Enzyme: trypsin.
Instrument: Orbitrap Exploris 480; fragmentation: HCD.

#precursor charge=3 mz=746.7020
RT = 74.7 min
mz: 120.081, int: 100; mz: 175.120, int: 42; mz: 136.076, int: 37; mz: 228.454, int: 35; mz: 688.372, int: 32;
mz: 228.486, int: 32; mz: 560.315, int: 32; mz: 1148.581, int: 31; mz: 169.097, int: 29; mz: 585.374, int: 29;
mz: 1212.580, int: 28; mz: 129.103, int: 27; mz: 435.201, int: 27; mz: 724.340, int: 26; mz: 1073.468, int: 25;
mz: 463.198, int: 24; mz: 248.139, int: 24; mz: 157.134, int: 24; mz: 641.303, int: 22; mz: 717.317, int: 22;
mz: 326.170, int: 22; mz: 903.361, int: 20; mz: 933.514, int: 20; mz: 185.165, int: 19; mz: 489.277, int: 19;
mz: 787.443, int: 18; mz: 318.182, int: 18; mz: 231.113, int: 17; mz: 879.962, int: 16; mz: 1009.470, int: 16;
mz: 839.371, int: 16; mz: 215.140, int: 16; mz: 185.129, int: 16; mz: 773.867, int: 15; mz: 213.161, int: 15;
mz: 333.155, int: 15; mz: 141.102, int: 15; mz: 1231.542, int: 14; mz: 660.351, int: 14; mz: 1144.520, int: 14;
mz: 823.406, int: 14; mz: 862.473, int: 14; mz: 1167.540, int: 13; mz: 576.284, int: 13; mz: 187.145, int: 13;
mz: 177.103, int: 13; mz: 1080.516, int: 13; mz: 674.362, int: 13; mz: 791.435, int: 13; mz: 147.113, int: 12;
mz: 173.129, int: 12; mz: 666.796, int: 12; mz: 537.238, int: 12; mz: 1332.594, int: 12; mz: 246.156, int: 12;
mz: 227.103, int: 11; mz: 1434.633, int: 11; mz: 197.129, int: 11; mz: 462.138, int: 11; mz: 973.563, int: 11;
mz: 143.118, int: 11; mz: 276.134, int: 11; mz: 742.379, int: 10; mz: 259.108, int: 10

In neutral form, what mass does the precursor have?
From (m/z − 1.00728) × 3 we get 2237.084 Da.

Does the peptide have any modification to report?
Yes. Present: oxidation on M14.

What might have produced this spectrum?
QFGFIVLTTSAGIM(ox)DHEEAR (0.99)

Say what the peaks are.
imm(F) 120.081
y1 175.120
y2 246.156
a2 248.139
b2-NH3 259.108
b2 276.134
GFI internal 318.182
b3 333.155
b4-NH3 463.198
y9 2+ 537.238
b5-NH3 576.284
y5 641.303
y12 2+ 666.796
b6-H2O 674.362
y13 2+ 717.317
y14 2+ 773.867
b7-H2O 787.443
y15 2+ 823.406
y7-CH4SO 839.371
y7 903.361
y9-CH4SO 1009.470
y9 1073.468
y10 1144.520
b11-NH3 1148.581
y11-CH4SO 1167.540
y11 1231.542
y12 1332.594

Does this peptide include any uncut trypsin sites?
None were missed.

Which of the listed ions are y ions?
y1, y2, y5, y7, y9, y10, y11, y12, y13, y14 and y15.